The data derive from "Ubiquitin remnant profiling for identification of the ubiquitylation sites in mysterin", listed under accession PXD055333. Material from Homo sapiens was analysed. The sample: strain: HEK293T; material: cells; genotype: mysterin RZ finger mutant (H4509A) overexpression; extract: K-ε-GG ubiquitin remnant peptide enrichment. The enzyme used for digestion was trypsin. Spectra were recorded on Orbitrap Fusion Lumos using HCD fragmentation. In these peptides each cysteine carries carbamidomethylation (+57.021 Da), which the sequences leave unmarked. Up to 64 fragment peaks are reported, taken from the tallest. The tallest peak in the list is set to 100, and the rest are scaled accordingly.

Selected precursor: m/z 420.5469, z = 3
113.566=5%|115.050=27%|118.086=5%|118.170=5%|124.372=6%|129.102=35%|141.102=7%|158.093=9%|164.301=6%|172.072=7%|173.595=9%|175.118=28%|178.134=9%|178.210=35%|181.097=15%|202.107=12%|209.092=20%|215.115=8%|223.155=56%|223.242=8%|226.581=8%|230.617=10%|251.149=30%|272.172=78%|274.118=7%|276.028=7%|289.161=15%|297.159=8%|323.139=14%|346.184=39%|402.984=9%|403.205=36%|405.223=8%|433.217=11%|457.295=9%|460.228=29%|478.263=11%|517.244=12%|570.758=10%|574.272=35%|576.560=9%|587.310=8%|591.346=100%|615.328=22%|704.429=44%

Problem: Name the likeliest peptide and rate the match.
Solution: VK[+114.0429]MAAAGGGGGGGR - near certain, 99%

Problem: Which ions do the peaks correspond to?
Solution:
| m/z | ion |
|---|---|
| 158.09 | y1-NH3+ |
| 172.07 | GGG internal |
| 173.60 | y4++ |
| 175.12 | y1+ |
| 202.11 | y5++ |
| 215.12 | y2-NH3+ |
| 230.62 | y6++ |
| 289.16 | y3+ |
| 346.18 | y4+ |
| 403.21 | y5+ |
| 460.23 | y6+ |
| 517.24 | y7+ |
| 574.27 | y8+ |
| 615.33 | b5+ |

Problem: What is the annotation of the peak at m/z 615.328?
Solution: Ion b5+ is the peak at m/z 615.328: the first 5 residues (VKMAA), charge 1+.

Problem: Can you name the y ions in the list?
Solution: y1, y3, y4, y5, y6, y7 and y8.